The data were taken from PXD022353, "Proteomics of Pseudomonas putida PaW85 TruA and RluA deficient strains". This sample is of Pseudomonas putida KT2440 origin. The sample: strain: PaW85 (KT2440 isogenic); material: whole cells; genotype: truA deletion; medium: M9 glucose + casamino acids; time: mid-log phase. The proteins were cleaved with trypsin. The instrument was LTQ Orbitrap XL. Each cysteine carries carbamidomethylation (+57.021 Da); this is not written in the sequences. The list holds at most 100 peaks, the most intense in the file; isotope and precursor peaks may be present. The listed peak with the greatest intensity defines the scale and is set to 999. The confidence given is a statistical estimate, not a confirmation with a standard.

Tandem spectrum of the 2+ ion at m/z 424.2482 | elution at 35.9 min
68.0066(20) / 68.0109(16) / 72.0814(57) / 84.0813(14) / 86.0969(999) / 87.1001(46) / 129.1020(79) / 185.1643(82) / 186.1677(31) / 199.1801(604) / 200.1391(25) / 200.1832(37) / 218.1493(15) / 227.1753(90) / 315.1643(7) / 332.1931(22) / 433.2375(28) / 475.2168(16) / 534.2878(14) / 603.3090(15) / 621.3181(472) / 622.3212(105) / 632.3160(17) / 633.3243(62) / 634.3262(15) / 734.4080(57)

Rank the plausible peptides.
LISTTNAK
How sure: near certain

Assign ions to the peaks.
86.0969 -> Imm-L/I, 199.1801 -> a2, 621.3181 -> y6, 622.3212 -> y6 M+1, 227.1753 -> b2, 129.1020 -> y1-H2O, 734.4080 -> y7, 87.1001 -> Imm-L/I M+1, 200.1832 -> a2 M+1, 433.2375 -> y4, 200.1391 -> y2-H2O, 332.1931 -> y3, 218.1493 -> y2, 603.3090 -> y6-H2O, 84.0813 -> Imm-K-NH3, 534.2878 -> y5, 315.1643 -> y3-NH3

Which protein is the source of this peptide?
Aerotaxis receptor (PP_2111, Q88L25), residues 20 to 27.